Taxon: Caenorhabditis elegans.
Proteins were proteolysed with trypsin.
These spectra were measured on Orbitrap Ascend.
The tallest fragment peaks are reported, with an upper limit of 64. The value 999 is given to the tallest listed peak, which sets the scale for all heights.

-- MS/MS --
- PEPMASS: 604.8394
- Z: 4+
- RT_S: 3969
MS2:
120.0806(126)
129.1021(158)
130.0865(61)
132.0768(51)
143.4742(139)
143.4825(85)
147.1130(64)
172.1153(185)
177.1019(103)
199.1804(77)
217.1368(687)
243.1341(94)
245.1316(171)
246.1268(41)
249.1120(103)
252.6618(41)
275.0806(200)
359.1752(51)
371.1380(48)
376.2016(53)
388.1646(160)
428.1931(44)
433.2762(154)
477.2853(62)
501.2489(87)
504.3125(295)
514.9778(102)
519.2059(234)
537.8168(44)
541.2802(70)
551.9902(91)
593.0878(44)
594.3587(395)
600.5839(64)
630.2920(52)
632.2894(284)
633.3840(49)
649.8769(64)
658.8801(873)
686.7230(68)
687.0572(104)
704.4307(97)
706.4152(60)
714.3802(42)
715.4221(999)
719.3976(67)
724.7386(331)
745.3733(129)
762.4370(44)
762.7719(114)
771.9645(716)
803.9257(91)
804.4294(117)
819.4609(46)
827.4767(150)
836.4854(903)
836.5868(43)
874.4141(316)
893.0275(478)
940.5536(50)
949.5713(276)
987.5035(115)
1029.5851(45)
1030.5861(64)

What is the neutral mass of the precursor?
Applying (m/z − 1.00728) × 4 yields 2415.328 Da.

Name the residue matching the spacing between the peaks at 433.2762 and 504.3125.
Gap: 71.0363 | Match: alanine (A) | Residue mass: 71.0371

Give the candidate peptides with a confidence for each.
* MINC(cam)LLELLELRVDTVAGTKK: 0.99

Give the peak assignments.
715.4221 y13++
836.4854 y15++
658.8801 y12++
771.9645 y14++
217.1368 a2
893.0275 y16++
594.3587 y11++
724.7386 y19+++
874.4141 b7
504.3125 y5
632.2894 b5
949.5713 y17++
519.2059 b4
275.0806 int. NC(cam)
245.1316 b2
388.1646 int. INC(cam)
129.1021 y1-H2O
433.2762 y4
827.4767 y15-H2O++
745.3733 b6
987.5035 b8
762.7719 y20+++ isotope
687.0572 y18+++ isotope
514.9778 y14+++
704.4307 y7
243.1341 int. LE
501.2489 int. INC(cam)L
686.7230 y18+++
600.5839 precursor-NH3++++
649.8769 y12-H2O++
147.1130 y1
477.2853 y13+++
130.0865 y1-NH3
706.4152 y13-H2O++
359.1752 b3
633.3840 y17+++
819.4609 y8
1029.5851 y18++
537.8168 y10++
762.4370 y20+++
252.6618 y5++

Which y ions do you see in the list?
y1, y4, y5, y7, y8, y10, y11, y12, y13, y14, y15, y16, y17, y18, y19 and y20.

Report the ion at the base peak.
The peak at m/z 715.4221 belongs to y13++, i.e. the last 13 residues (LELRVDTVAGTKK), charge 2+.

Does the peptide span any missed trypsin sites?
Yes, 2; the enzyme did not cut after R12 and K20.